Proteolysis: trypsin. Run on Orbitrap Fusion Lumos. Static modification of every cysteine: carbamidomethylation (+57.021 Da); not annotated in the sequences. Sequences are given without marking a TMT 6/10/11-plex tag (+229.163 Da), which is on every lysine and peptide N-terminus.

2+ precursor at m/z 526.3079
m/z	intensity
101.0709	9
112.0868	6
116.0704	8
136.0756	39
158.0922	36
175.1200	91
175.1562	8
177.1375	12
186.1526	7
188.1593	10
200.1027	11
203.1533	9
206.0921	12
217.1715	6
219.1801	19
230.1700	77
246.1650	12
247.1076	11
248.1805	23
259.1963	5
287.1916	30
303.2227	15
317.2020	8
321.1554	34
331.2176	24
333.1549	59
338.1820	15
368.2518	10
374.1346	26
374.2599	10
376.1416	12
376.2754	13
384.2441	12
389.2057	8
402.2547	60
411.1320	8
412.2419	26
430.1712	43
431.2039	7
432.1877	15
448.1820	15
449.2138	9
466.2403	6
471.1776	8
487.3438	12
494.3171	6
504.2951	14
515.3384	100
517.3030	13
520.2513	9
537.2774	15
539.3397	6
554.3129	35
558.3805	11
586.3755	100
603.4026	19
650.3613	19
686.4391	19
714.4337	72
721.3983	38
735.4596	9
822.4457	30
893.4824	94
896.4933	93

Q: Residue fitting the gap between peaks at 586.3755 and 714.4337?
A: The gap is 128.0582, which matches glutamine (Q), residue mass 128.0586.

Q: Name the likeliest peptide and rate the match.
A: TALAQYR
ID confidence: confident, 99%

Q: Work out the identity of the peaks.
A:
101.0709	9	Q immonium
112.0868	6	R-NH3 immonium
116.0704	8	none
136.0756	39	Y immonium
158.0922	36	y(1)-NH3
175.1200	91	y(1)
175.1562	8	none
177.1375	12	none
186.1526	7	none
188.1593	10	none
200.1027	11	int. AQ
203.1533	9	none
206.0921	12	none
217.1715	6	none
219.1801	19	none
230.1700	77	intact tag
246.1650	12	none
247.1076	11	none
248.1805	23	none
259.1963	5	none
287.1916	30	none
303.2227	15	a(1)
317.2020	8	none
321.1554	34	y(2)-NH3
331.2176	24	b(1)
333.1549	59	none
338.1820	15	y(2)
368.2518	10	none
374.1346	26	none
374.2599	10	a(2)
376.1416	12	none
376.2754	13	none
384.2441	12	b(2)-H2O
389.2057	8	none
402.2547	60	b(2)
411.1320	8	none
412.2419	26	none
430.1712	43	none
431.2039	7	none
432.1877	15	none
448.1820	15	none
449.2138	9	y(3)-NH3
466.2403	6	y(3)
471.1776	8	none
487.3438	12	a(3)
494.3171	6	none
504.2951	14	none
515.3384	100	b(3)
517.3030	13	parent-H2O++
520.2513	9	y(4)-NH3
537.2774	15	y(4)
539.3397	6	none
554.3129	35	none
558.3805	11	a(4)
586.3755	100	b(4)
603.4026	19	none
650.3613	19	y(5)
686.4391	19	a(5)
714.4337	72	b(5)
721.3983	38	y(6)
735.4596	9	none
822.4457	30	none
893.4824	94	none
896.4933	93	none

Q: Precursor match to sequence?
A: The mass error is -1.2 ppm, as the calculated m/z is 526.3085.

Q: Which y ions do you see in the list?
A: y1, y2, y3, y4, y5 and y6.

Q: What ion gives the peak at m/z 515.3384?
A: The signal at m/z 515.3384 is annotated b(3): the first 3 residues (TAL), charge 1+.

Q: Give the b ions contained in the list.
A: b1, b2, b3, b4 and b5.